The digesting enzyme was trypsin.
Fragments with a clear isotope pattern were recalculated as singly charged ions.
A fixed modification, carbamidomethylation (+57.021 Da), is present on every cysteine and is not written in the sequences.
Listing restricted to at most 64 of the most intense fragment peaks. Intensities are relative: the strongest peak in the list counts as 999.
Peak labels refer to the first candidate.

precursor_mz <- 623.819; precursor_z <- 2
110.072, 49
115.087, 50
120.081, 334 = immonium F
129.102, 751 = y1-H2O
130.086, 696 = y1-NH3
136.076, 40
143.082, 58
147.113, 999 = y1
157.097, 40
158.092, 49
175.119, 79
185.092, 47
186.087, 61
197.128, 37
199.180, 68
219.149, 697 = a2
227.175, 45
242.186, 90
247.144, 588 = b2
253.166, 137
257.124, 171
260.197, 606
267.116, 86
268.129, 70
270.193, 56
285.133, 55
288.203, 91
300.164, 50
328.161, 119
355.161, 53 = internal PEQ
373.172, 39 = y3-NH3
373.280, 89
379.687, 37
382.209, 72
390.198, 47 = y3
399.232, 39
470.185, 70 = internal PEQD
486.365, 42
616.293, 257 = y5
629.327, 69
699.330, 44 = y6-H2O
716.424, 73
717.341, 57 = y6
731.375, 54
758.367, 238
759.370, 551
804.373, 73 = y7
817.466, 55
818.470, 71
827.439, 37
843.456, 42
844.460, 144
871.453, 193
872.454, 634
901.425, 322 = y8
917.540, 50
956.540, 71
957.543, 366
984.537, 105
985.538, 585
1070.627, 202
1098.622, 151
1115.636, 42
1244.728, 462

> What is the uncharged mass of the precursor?
That works out to 1245.623 Da: (m/z − 1.00728) × 2.

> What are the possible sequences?
FVVPSTPEQDK
Assignment confidence: very strong, 99%